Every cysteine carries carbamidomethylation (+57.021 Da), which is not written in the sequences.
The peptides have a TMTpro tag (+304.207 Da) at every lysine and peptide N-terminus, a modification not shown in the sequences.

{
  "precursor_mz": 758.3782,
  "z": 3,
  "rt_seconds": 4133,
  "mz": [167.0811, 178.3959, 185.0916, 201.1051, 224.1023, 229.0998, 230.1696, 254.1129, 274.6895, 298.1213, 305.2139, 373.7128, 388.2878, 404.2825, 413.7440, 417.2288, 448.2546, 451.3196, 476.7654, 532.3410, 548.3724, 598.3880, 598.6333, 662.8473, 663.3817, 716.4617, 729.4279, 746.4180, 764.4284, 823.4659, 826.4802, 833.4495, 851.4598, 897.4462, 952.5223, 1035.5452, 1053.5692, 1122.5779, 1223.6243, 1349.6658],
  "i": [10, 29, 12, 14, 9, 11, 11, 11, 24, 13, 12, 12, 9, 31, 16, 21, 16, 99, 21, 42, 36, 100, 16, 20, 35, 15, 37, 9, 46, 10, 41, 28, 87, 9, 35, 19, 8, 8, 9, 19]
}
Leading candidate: VQMTSPSSTGS(ph)PMFK [high]
PTMs: phosphorylation on S11
Calculated mass: 2272.1130 Da
Matched intensity: 79%
From protein: Nuclear pore complex protein Nup153 (NUP153, P49790)
Species: Homo sapiens
Observed mass: 2272.113 Da
Assigned peaks: 451.3196 [y1] | 598.3880 [y2] | 729.4279 [y3] | 826.4802 [y4] | 413.7440 [y4(2+)] | 404.2825 [b1] | 532.3410 [b2] | 663.3817 [b3] | 764.4284 [b4] | 851.4598 [b5] | 1035.5452 [b7] | 1122.5779 [b8] | 1223.6243 [b9] | 448.2546 [y5-H3PO4(2+)] | 952.5223 [y6-H3PO4] | 476.7654 [y6-H3PO4(2+)] | 1053.5692 [y7-H3PO4] | 662.8473 [y10-H3PO4(2+)] | 746.4180 [b4-H2O] | 833.4495 [b5-H2O] | 1349.6658 [b11-H3PO4] | 823.4659 [a5] | 167.0811 [internal SP-H2O] | 185.0916 [internal SP] | 201.1051 [internal PM-CO] | 229.0998 [internal PM] | 305.2139 [cleaved tag]

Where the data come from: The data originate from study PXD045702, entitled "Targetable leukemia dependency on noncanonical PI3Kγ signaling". The sample was prepared from Homo sapiens. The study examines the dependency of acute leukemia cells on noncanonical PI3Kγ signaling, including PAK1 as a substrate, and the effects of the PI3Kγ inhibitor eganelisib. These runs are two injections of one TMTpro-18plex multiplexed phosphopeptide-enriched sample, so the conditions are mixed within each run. Sample details: extract: phosphopeptide enrichment (Fe-NTA). The digesting enzyme was trypsin. Acquired on Orbitrap Fusion Lumos with HCD.